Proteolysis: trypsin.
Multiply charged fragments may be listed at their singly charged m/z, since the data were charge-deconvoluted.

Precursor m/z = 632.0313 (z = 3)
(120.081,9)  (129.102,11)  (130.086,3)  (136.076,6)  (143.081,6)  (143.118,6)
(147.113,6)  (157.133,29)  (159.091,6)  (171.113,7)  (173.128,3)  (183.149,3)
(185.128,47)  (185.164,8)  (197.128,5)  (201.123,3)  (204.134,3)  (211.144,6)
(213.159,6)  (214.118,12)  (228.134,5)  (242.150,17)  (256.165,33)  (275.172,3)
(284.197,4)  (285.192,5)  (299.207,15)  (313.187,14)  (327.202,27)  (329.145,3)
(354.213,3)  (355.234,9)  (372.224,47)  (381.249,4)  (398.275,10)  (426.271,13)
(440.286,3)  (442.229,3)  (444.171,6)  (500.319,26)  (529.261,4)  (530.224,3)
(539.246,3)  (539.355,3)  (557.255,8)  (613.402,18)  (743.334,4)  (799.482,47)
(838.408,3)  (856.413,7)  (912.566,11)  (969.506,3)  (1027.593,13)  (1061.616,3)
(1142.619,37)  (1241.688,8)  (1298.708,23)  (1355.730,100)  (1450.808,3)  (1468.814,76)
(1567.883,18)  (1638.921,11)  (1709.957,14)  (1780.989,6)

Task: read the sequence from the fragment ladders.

The precursor appears at m/z 632.0313 with charge 3+; its neutral mass is 1893.072 Da.

Series: y; read from: C-terminus; start: water plus a proton (19.018):
y1 147.113: +128.095 = K
y ion 275.172: +128.059 = a gap consistent with Q, or A + G
y ion 372.224: +97.052 = P
y ion 500.319: +128.095 = K
y ion 613.402: +113.083 = L/I
y ion 799.482: +186.080 = W
y ion 912.566: +113.084 = L/I
y ion 1027.593: +115.027 = D
y ion 1142.619: +115.026 = D
y ion 1241.688: +99.069 = V
y ion 1298.708: +57.020 = G
y ion 1355.730: +57.022 = G
y ion 1468.814: +113.084 = L/I
y ion 1567.883: +99.069 = V
y ion 1638.921: +71.038 = A
y ion 1709.957: +71.036 = A
y ion 1780.989: +71.032 = A
From the final y ion to the full peptide (MH+): 113.09 = L/I

b series, N-terminal end first, starting from the mass of a proton (1.007):
b2 185.128: +184.121 = a gap consistent with A + L/I
b3 256.165: +71.037 = A
b4 327.202: +71.037 = A
b5 426.271: +99.069 = V
b6 539.355: +113.084 = L/I

These singly charged ions give only part of the sequence: LAAAVLGGVDDLWLKP[128.059 Da]K. I and L are not distinguished.

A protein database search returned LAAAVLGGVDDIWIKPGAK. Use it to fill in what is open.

GA accounts for the 128.059 gap (calc. 128.059).
Total: 1893.072 Da calculated, 1893.072 Da from the precursor.

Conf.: 99%
Peak assignments:
129.10: y1-H2O
130.09: y1-NH3
143.08: internal-AA
143.12: internal-AV-CO
147.11: y1
157.13: a2
159.09: imm. W
171.11: internal-AV
185.13: b2
185.16: internal-VL-CO
201.12: y2-NH3
213.16: internal-VL
214.12: internal-AAA
228.13: internal-LGG
242.15: y5-NH3 2+
256.17: b3
275.17: y3
284.20: internal-AVL
299.21: a4
313.19: internal-AAAV
327.20: b4
329.15: internal-GGVD
354.21: y4-H2O
355.23: internal-AAVL
372.22: y4
398.28: a5
426.27: b5
500.32: y5
530.22: internal-DDIW
539.36: b6
613.40: y6
799.48: y7
912.57: y8
1027.59: y9
1142.62: y10
1241.69: y11
1298.71: y12
1355.73: y13
1450.81: y14-H2O
1468.81: y14
1567.88: y15
1638.92: y16
1709.96: y17
1780.99: y18